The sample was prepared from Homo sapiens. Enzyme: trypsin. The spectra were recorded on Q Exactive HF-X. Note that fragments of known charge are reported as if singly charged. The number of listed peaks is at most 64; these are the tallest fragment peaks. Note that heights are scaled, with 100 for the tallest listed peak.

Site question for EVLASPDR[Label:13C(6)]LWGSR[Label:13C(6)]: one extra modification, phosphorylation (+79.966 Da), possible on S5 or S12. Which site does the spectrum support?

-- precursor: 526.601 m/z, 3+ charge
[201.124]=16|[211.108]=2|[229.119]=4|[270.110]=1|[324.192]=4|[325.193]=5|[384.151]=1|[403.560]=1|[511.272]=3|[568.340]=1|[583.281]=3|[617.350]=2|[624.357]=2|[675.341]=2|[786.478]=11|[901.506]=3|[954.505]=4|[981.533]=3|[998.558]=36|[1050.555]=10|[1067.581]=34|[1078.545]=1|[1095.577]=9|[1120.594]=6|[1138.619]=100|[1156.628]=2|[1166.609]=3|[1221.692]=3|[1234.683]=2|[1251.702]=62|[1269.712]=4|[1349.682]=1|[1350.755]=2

The modification is on S5: EVLAS[Phospho]PDR[Label:13C(6)]LWGSR[Label:13C(6)]. S5 accounts for y3 at 325.193, y6 at 786.478 and y8 at 998.558, which S12 cannot do.

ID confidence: 99%
Peak identities: 1138.62 = y10-H3PO4; 1251.70 = y11-H3PO4; 998.56 = y8; 1067.58 = y9-H3PO4; 201.12 = a2; 786.48 = y6; 325.19 = y3; 324.19 = b3-H2O; 229.12 = b2; 511.27 = y4; 981.53 = y8-NH3; 901.51 = y7; 583.28 = y9 2+; 211.11 = b2-H2O; 624.36 = y5; 675.34 = y11 2+; 1349.68 = y11